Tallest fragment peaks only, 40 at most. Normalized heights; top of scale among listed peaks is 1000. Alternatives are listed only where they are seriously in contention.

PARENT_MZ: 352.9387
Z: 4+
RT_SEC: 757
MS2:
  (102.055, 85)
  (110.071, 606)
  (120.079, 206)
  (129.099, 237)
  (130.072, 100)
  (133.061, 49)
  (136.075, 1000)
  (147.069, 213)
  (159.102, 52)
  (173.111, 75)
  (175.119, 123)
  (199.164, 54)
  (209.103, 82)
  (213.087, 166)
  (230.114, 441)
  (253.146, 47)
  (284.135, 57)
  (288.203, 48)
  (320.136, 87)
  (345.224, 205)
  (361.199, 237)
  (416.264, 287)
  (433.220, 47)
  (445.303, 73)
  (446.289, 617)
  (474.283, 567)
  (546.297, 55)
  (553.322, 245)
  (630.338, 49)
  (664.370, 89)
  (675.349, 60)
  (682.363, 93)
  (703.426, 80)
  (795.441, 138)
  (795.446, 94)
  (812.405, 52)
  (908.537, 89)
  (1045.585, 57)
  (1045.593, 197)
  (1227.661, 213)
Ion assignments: {"y1 +R": 175.119, "y2 +I": 288.203, "y3 +G": 345.224, "y4 +A": 416.264, "y5 +H": 553.322, "y6 +E": 682.363, "y7 +L": 795.446, "y8 +I": 908.537, "y9 +H": 1045.593, "y11-H2O": 1227.661, "int AH": 209.103, "immonium E": 102.055, "immonium H": 110.071, "immonium Y": 136.075}
Peptide: YEAHILEHAGIR, secure, 99%
Mods: none; Elemental formula: C63H97N19O18; Explained intensity: 46%; Bonds covered: 9 of 11; Residues the ladder does not order: Y1-A3

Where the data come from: Cleaved with trypsin.